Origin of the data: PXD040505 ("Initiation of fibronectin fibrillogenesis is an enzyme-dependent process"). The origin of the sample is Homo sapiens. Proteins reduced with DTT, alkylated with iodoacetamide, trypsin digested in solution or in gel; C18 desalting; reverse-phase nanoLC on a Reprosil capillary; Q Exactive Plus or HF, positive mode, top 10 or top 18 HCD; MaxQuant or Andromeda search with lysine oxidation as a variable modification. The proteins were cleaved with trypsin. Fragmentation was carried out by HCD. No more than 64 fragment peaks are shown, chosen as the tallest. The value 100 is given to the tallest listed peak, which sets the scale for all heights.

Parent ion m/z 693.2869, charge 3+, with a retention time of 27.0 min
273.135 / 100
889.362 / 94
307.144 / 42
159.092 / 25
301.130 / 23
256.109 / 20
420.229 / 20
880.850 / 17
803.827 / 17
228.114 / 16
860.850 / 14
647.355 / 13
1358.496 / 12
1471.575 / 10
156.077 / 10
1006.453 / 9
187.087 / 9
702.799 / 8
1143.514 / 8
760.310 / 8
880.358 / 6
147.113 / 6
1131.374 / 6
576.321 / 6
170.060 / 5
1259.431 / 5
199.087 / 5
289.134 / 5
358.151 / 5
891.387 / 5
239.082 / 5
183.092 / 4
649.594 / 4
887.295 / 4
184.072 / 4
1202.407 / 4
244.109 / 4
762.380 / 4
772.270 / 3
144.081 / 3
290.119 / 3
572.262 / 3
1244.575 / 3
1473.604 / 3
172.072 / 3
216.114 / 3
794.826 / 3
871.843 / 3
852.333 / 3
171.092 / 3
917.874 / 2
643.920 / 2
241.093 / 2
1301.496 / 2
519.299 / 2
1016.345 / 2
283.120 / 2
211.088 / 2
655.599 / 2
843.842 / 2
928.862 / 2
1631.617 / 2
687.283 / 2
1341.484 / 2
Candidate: [Carbamidomethyl]-GWGNSDC[Carbamidomethyl]THDEDAGVIC[Carbamidomethyl]K - 0.60
Explained peaks: 147.11: y1; 159.09: immonium W; 172.07: internal GN; 216.11: internal WG-CO; 244.11: internal WG; 273.14: a2; 283.12: b2-H2O; 289.13: y2-H2O; 290.12: y2-NH3; 301.13: b2; 307.14: y2; 358.15: b3; 420.23: y3; 519.30: y4; 572.26: y10 2+; 576.32: y5; 647.36: y6; 687.28: precursor-H2O 3+; 702.80: y12 2+; 760.31: y13 2+; 762.38: y7; 794.83: y14-H2O 2+; 803.83: y14 2+; 852.33: y15-NH3 2+; 860.85: y15 2+; 880.36: y16-H2O 2+; 880.85: y16-NH3 2+; 889.36: y16 2+; 1006.45: y9; 1143.51: y10